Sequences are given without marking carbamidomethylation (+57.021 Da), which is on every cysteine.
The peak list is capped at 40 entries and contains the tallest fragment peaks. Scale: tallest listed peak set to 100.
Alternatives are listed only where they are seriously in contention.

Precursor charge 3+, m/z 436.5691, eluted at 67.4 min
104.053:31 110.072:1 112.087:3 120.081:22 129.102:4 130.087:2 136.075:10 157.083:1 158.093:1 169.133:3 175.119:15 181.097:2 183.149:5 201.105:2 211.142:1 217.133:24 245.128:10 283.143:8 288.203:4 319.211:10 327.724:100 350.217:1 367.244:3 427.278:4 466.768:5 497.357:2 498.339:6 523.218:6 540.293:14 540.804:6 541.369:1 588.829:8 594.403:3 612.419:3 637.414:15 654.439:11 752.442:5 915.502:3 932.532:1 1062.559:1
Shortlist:
1. MPFYDPLRLR - near certain
Modified residues: none
Formula: C61H94N16O14S
Monoisotopic mass: 1306.6856 Da
Intensity explained: 83%
Backbone bonds with an ion: 5 of 9
Source protein: Aminomethyltransferase (SAMN04488557_1892, A0A1I7NF10)
Location: 359-368
Observed mass: 1306.685 Da
Fragment annotation:
104.053,Imm-M
112.087,Imm-R-NH3
120.081,Imm-F
136.075,Imm-Y
158.093,y1-NH3
175.119,y1
183.149,int. PL-CO
201.105,a2
211.142,int. PL
217.133,int. PF-CO
245.128,int. PF
288.203,y2
319.211,y5-NH3^2
327.724,y5^2
367.244,int. PLR
427.278,y3-NH3
466.768,y7^2
523.218,int. PFYD
588.829,y9^2
637.414,y5-NH3
654.439,y5
752.442,y6-NH3
915.502,y7-NH3
932.532,y7

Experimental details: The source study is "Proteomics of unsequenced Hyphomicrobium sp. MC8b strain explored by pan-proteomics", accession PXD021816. Organism of origin: Hyphomicrobium sp. MC8b. Digestion enzyme: trypsin. The spectra were recorded on Q Exactive HF.